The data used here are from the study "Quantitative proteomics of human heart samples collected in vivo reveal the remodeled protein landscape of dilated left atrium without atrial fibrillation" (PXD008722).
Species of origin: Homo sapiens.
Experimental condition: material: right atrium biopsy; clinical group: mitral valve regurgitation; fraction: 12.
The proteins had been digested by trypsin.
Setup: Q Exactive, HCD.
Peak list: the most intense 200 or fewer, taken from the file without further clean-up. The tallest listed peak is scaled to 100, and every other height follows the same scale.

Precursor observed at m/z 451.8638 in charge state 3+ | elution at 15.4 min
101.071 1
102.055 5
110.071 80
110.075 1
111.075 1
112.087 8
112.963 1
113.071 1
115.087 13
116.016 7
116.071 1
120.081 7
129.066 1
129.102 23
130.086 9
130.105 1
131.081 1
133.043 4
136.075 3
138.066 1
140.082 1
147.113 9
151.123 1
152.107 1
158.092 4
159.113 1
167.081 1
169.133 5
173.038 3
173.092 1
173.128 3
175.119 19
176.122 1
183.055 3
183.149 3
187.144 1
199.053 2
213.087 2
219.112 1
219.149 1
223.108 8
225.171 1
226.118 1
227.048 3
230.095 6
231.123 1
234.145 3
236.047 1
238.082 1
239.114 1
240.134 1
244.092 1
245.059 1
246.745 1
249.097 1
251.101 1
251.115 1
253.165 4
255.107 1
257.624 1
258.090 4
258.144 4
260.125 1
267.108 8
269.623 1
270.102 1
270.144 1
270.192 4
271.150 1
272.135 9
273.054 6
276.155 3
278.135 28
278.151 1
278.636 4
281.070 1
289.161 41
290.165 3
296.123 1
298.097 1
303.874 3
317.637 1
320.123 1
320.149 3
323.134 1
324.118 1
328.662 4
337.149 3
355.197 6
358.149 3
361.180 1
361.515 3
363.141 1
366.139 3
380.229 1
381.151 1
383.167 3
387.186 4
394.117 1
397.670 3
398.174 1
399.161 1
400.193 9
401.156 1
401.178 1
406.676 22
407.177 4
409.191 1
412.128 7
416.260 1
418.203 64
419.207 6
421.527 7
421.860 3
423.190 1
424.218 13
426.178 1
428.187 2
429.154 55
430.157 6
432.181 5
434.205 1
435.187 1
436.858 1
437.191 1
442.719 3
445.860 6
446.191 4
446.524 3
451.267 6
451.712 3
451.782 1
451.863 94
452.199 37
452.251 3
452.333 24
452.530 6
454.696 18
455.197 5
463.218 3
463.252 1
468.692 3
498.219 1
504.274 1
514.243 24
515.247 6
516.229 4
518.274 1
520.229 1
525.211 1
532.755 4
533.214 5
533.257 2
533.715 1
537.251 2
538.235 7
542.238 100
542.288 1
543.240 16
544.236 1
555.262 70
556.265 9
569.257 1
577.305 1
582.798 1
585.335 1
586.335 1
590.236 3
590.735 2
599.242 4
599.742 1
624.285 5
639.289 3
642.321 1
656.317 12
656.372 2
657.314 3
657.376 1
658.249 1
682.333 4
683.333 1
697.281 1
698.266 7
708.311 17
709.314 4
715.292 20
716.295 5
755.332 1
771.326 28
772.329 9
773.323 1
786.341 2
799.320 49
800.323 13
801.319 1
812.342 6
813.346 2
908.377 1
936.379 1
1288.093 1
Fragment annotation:
y1 +R: 175.119
y2 +N: 289.161
y3 +E: 418.203
y4 +H: 555.262
y4^2: 278.135
y5 +C(cam): 715.292
y5^2: 358.149
y6 +P: 812.342
y6^2: 406.676
y7^2 +L: 463.218
y8^3 +R: 361.180
b2 +C(pyrocam)E: 273.054
b3 +R: 429.154
b4 +L: 542.238
b5 +P: 639.289
b5^2: 320.149
b6 +C(cam): 799.320
b7 +H: 936.379
b7^2: 468.692
b8^2 +E: 533.214
b9^2 +N: 590.236
y1-17: 158.092
y2-18: 271.150
y2-17: 272.135
y3-18: 400.193
y3-17: 401.178
y4-18: 537.251
y4-17: 538.235
y4-17^2: 269.623
y5-18: 697.281
y5-17: 698.266
y6-18^2: 397.670
y8-17^2: 532.755
b3-17: 412.128
b4-17: 525.211
a1: 116.016
a2: 245.059
a3: 401.156
a4: 514.243
a6: 771.326
precursor-18^3: 445.860
precursor^3: 451.863
int. PC(cam)-28: 230.095
int. HE-28: 239.114
int. EN: 244.092
int. HE-18: 249.097
int. PC(cam): 258.090
int. HE: 267.108
int. C(cam)H-28: 270.102
int. RL: 270.192
int. C(cam)H: 298.097
int. HEN-18: 363.141
int. HEN: 381.151
imm(E): 102.055
imm(H): 110.071
imm(R-17): 112.087
imm(C(cam)): 133.043
imm(H)+i: 111.075
y1+i: 176.122
y4^2+i: 278.636
y2+i: 290.165
y6-18^2+i: 398.174
y6^2+i: 407.177
y3+i: 419.207
b3+i: 430.157
precursor-18^3+i: 446.191
precursor-18^3+2i: 446.524
precursor^3+i: 452.199
precursor^3+2i: 452.530
a4+i: 515.247
y8-17^2+i: 533.257
b8^2+i: 533.715
b4+i: 543.240
y4+i: 556.265
b9^2+i: 590.735
y5+i: 716.295
a6+i: 772.329
b6+i: 800.323
b6+2i: 801.319
y6+i: 813.346
Plausible peptides:
1. C(pyrocam)ERLPC(cam)HENR [75%]